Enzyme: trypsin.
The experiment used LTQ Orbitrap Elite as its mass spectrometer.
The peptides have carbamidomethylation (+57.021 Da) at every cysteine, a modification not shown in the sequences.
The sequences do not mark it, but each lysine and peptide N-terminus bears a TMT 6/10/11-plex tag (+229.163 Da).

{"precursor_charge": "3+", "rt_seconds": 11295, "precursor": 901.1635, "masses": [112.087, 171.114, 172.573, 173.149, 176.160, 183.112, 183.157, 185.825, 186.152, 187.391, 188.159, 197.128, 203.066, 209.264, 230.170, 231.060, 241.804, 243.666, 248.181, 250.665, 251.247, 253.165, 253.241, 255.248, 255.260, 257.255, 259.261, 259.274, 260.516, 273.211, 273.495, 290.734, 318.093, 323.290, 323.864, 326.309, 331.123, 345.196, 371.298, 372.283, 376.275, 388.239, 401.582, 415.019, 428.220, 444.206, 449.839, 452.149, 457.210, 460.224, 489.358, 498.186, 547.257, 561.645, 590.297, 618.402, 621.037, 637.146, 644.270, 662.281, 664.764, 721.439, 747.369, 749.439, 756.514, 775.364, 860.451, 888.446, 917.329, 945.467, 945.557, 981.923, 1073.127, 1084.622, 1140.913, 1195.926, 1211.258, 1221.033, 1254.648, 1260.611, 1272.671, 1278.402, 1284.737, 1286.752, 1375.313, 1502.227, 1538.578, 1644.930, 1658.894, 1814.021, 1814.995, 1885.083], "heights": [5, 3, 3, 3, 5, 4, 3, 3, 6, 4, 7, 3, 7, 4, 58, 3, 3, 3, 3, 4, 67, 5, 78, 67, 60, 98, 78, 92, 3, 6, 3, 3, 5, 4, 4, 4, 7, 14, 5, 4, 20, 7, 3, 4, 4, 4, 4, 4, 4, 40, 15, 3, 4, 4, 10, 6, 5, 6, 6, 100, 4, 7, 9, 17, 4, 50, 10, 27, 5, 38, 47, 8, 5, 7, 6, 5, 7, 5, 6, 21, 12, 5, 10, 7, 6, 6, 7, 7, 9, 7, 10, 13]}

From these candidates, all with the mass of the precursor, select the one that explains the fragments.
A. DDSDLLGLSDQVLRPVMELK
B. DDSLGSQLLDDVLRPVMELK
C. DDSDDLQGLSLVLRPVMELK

A
Matching the b and y ions to the spectrum gives 15 for A, 8 for B and 9 for C.

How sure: 0.99
Fragment matches: 662.281 -> b4, 230.170 -> whole tag, 775.364 -> b5, 945.557 -> y6, 460.224 -> b2, 945.467 -> b7, 888.446 -> b6, 1260.611 -> b10, 376.275 -> y1, 749.439 -> y4, 489.358 -> y2, 345.196 -> b1, 860.451 -> a6, 747.369 -> a5, 1814.021 -> y14, 721.439 -> y10(2+), 331.123 -> SDQ internal, 618.402 -> y3, 644.270 -> b4-H2O, 112.087 -> imm R-NH3, 318.093 -> DSD internal, 444.206 -> LSDQ internal, 457.210 -> PVME internal, 547.257 -> b3